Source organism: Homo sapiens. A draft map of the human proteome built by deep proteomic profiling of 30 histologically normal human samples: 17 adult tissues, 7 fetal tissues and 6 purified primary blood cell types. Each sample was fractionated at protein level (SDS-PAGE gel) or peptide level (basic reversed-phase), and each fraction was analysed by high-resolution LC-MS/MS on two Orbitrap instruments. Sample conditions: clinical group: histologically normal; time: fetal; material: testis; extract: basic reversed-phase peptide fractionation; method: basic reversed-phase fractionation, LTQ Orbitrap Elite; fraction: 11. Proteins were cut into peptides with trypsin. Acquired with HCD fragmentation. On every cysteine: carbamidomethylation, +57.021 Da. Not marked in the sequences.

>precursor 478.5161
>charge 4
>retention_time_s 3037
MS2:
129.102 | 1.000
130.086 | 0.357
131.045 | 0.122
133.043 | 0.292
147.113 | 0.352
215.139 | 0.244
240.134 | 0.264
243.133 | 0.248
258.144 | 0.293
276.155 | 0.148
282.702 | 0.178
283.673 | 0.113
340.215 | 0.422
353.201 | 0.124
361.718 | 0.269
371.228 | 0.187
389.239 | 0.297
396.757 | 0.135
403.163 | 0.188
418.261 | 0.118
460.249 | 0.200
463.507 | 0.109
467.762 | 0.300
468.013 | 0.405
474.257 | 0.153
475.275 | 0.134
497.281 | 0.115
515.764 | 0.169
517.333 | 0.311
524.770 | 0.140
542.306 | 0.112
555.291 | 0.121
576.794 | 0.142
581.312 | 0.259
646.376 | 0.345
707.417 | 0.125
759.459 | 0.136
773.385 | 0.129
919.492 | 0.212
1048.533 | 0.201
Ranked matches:
* [Carbamyl]-DKRPPILECLEKLEK (99%)
Explained intensity: 67%
Bonds covered: 10 of 14
Source protein: Remodeling and spacing factor 1 (RSF1, Q96T23)
Location: 576-590
Order not fixed by the main ion series: D1-K2, R3-I6
Ions assigned: y1-H2O at 129.102, y1-NH3 at 130.086, a1 at 131.045, imm(C(cam)) at 133.043, y1 at 147.113, LE-CO internal at 215.139, LE internal at 243.133, y2-H2O at 258.144, y2 at 276.155, y3-H2O at 371.228, y3 at 389.239, LEC internal at 403.163, y7++ at 460.249, parent-NH3++++ at 474.257, y8-H2O++ at 515.764, y4 at 517.333, y8++ at 524.770, y13+++ at 542.306, b9++ at 576.794, y9++ at 581.312, y5 at 646.376, y6 at 759.459, y7 at 919.492, y8 at 1048.533